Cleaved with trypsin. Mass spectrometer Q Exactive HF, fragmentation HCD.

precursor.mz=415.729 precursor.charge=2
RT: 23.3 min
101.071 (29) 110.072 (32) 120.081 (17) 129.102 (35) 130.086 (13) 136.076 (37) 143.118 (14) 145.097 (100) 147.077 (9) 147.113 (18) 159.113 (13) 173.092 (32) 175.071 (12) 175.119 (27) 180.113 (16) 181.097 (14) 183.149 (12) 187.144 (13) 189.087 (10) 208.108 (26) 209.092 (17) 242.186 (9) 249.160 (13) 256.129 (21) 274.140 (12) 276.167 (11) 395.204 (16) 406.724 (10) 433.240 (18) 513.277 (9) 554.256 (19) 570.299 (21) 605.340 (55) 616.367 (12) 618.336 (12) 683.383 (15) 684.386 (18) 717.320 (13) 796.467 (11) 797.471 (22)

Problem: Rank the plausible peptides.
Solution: QPPLYGR 90%

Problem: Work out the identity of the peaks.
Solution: y5 = 605.340; imm. Y = 136.076; a1 = 101.071; y1 = 175.119; b2-H2O = 208.108; b2-NH3 = 209.092; y3 = 395.204; p-H2O++ = 406.724
Further peaks fit a co-eluting peptide: TASSVLLHTGQK [z=3] - y1 = 147.113; b2 = 173.092; y4 = 433.240; y5 = 570.299; y6 = 683.383; y7 = 796.467